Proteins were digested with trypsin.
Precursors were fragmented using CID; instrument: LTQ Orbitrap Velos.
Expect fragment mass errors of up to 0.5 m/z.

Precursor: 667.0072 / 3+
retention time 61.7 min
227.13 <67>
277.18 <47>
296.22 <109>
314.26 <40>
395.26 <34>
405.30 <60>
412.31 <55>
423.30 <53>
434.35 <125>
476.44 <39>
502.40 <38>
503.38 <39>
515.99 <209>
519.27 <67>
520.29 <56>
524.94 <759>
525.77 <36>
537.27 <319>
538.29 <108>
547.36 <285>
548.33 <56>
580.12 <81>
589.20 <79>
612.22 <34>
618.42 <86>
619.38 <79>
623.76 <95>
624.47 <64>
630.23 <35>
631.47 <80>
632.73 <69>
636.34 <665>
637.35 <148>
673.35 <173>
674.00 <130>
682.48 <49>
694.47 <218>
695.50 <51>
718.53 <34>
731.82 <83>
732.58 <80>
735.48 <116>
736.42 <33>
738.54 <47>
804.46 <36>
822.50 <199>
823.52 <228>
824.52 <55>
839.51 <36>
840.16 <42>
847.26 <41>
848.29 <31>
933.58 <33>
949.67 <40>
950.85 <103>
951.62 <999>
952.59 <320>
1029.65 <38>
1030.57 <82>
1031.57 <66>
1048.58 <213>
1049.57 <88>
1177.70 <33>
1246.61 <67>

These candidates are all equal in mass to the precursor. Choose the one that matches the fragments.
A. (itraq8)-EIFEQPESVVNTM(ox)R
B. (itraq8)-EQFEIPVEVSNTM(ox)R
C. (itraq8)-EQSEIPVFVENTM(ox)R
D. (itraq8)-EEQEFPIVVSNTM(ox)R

Candidate A. Match counts for b and y ions: 15 for A, 8 for B, 3 for C and 7 for D.

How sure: very strong, 99%
Fragment matches:
405.30 → y3-H2O
423.30 → y3
434.35 → b1
524.94 → y9++
537.27 → y4
538.29 → y4 13C
547.36 → b2
548.33 → b2 13C
618.42 → y5-H2O
636.34 → y5
637.35 → y5 13C
673.35 → b9-H2O++
682.48 → b9++
694.47 → b3
695.50 → b3 13C
731.82 → b10++
735.48 → y6
736.42 → y6 13C
804.46 → y7-H2O
822.50 → y7
823.52 → b4
824.52 → b4 13C
839.51 → b12++
951.62 → b5
952.59 → b5 13C
1030.57 → y9-H2O or b6-H2O
1048.58 → y9 or b6
1177.70 → b7